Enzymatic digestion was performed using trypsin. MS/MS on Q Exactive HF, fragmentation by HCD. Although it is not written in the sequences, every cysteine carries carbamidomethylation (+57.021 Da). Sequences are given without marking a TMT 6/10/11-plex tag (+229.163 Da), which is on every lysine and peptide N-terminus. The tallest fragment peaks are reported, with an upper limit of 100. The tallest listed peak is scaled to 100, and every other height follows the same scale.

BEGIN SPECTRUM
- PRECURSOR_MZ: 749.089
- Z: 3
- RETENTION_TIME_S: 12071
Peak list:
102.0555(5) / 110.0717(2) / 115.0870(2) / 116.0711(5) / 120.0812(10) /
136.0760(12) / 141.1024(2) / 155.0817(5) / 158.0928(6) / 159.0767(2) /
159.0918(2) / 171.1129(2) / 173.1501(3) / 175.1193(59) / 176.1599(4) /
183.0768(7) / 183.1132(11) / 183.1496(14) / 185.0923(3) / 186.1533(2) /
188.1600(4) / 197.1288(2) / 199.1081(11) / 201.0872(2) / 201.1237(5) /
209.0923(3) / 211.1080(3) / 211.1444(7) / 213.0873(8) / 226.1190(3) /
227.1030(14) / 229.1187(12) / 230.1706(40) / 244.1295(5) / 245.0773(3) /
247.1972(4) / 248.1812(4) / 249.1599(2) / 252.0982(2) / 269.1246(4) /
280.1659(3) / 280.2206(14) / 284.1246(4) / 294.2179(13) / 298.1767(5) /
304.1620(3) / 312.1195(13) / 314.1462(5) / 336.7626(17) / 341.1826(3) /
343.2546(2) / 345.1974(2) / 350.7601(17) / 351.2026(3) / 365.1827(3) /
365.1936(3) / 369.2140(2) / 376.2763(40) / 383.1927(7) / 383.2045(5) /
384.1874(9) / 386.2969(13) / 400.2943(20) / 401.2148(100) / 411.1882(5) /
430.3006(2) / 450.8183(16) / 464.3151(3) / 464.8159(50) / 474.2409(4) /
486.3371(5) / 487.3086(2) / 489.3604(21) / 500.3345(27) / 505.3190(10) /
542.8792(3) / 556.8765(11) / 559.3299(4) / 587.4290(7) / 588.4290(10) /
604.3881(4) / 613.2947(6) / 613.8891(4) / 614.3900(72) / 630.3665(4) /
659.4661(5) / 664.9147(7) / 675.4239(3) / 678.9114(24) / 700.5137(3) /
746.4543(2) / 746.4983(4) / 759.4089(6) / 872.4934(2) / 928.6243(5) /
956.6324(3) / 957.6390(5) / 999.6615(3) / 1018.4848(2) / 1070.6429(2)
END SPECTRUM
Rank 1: KLVEALDDYIPEPER 99%
Molecular formula: C96[13C]8H167N21[15N]2O31
Monoisotopic mass: 2244.2407 Da
Backbone bonds with an ion: 10 of 14
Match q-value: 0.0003
Observed mass: 2244.245 Da
Order not fixed by the main ion series: D8-E12
Assignments: 102.06 [immonium E] | 136.08 [immonium Y] | 158.09 [y1-NH3] | 175.12 [y1] | 183.08 [internal-EA-H2O] | 183.15 [internal-IP-CO] | 199.11 [internal-PE-CO] | 201.09 [internal-EA] | 201.12 [internal-VE-CO] | 209.09 [internal-PE-H2O] | 211.11 [internal-VE-H2O] | 211.14 [internal-IP] | 227.10 [internal-PE] | 229.12 [internal-VE] | 230.17 [intact tag] | 294.22 [b1++] | 304.16 [y2] | 350.76 [b2++] | 383.20 [y3-H2O] | 384.19 [y3-NH3] | 400.29 [b3++] | 401.21 [y3] | 464.82 [b4++] | 500.33 [b5++] | 556.88 [b6++] | 587.43 [b1] | 614.39 [b7++] | 700.51 [b2] | 928.62 [b4] | 999.66 [b5] | 1018.48 [y8]